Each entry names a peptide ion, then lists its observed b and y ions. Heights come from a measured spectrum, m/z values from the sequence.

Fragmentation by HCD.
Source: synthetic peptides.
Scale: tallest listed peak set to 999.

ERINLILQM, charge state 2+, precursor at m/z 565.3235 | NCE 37
150.058   260 [y1]
278.117   110 [y2]
286.151   50 [b2]
313.685   30 [b5 2+]
370.227   20 [b6 2+]
391.201   30 [y3]
399.235   20 [b3]
513.278   220 [b4]
626.362   999 [b5]
739.446   999 [b6]
852.530   460 [b7]
980.589   130 [b8]

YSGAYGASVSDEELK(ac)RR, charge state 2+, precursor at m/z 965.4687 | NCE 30
175.119   460 [y1]
251.103   40 [b2]
308.124   160 [b3]
379.161   250 [b4]
542.225   70 [b5]
614.410   180 [y4]
630.831   130 [y10 2+]
666.349   140 [y11 2+]
670.283   60 [b7]
694.860   220 [y12 2+]
743.452   170 [y5]
757.315   50 [b8]
776.392   160 [y13 2+]
811.910   140 [y14 2+]
840.421   360 [y15 2+]
856.384   50 [b9]
872.495   999 [y6]
883.937   140 [y16 2+]
1058.443   290 [b11]
1074.554   70 [y8]
1260.654   60 [y10]
1388.713   40 [y12]
1755.818   130 [b16]

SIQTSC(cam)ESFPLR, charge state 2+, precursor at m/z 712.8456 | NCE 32
175.119   420 [y1]
201.123   390 [b2]
329.182   230 [b3]
385.256   659 [y3]
532.324   170 [y4]
619.356   529 [y5]
748.399   400 [y6]
908.429   649 [y7]
995.461   739 [y8]
1096.509   999 [y9]
1224.568   390 [y10]

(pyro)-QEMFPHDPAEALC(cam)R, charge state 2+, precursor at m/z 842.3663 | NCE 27
175.119   50 [y1]
335.150   30 [y2]
372.122   160 [b3]
448.234   20 [y3]
519.191   40 [b4]
519.271   80 [y4]
534.748   130 [y9 2+]
583.275   999 [y10 2+]
648.313   30 [y5]
656.809   90 [y11 2+]
719.350   20 [y6]
722.329   50 [y12 2+]
753.302   120 [b6]
816.403   769 [y7]
868.329   270 [b7]
931.430   260 [y8]
1068.489   100 [y9]
1165.542   330 [y10]
1236.499   20 [b11]
1349.583   20 [b12]

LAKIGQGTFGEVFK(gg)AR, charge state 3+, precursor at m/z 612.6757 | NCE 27
175.119   50 [y1]
185.128   80 [b2]
246.156   120 [y2]
313.223   50 [b3]
318.185   110 [y4 2+]
367.719   130 [y5 2+]
385.232   20 [b8 2+]
426.307   80 [b4]
432.240   20 [y6 2+]
458.766   10 [b9 2+]
460.751   60 [y7 2+]
483.329   10 [b5]
487.277   10 [b10 2+]
488.294   290 [y3]
534.285   80 [y8 2+]
551.798   90 [b11 2+]
601.332   40 [b12 2+]
611.388   50 [b6]
613.320   320 [y10 2+]
635.362   999 [y4]
668.409   30 [b7]
705.860   80 [y12 2+]
734.431   460 [y5]
762.402   90 [y13 2+]
769.457   140 [b8]
795.936   20 [b14 2+]
826.449   190 [y14 2+]
861.968   130 [y15 2+]
863.473   170 [y6]
916.525   70 [b9]
920.495   480 [y7]
973.547   60 [b10]
1067.563   160 [y8]
1102.589   170 [b11]
1201.658   60 [b12]
1225.632   30 [y10]

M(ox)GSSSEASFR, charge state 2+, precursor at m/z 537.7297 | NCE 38
175.119   539 [y1]
205.064   869 [b2]
292.096   130 [b3]
322.187   110 [y2]
392.185   80 [y7 2+]
409.219   350 [y3]
480.257   969 [y4]
609.299   470 [y5]
696.331   699 [y6]
783.363   999 [y7]
870.395   500 [y8]
927.417   509 [y9]

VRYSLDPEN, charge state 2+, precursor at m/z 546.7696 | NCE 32
133.061   290 [y1]
256.177   30 [b2]
262.103   20 [y2]
359.156   180 [y3]
367.695   20 [b6 2+]
474.183   20 [y4]
480.743   10 [b8 2+]
506.272   30 [b4]
619.356   80 [b5]
734.383   999 [b6]
831.436   50 [b7]
960.479   270 [b8]

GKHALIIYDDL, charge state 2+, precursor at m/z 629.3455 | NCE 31
132.102   400 [y1]
186.124   90 [b2]
247.129   739 [y2]
310.698   80 [b6 2+]
323.183   60 [b3]
362.156   180 [y3]
367.240   180 [b7 2+]
394.220   210 [b4]
448.771   160 [b8 2+]
506.285   310 [b9 2+]
507.304   470 [b5]
525.219   250 [y4]
563.798   480 [b10 2+]
620.388   999 [b6]
638.303   90 [y5]
733.472   799 [b7]
896.535   210 [b8]
1011.562   180 [b9]
1072.567   40 [y9]
1126.589   210 [b10]

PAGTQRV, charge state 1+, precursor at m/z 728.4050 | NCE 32
169.097   120 [b2]
226.119   290 [b3]
274.187   170 [y2]
327.166   230 [b4]
402.246   120 [y3]
455.225   290 [b5]
503.294   50 [y4]
560.315   140 [y5]
611.326   999 [b6]
631.352   90 [y6]

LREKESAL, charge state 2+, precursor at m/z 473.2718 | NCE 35
132.102   951 [y1]
203.139   505 [y2]
264.169   277 [b4 2+]
270.192   301 [b2]
328.690   650 [b5 2+]
372.206   337 [b6 2+]
407.725   999 [b7 2+]
416.730   806 [y7 2+]
527.330   686 [b4]
656.373   819 [b5]
743.405   566 [b6]
814.442   566 [b7]
832.452   578 [y7]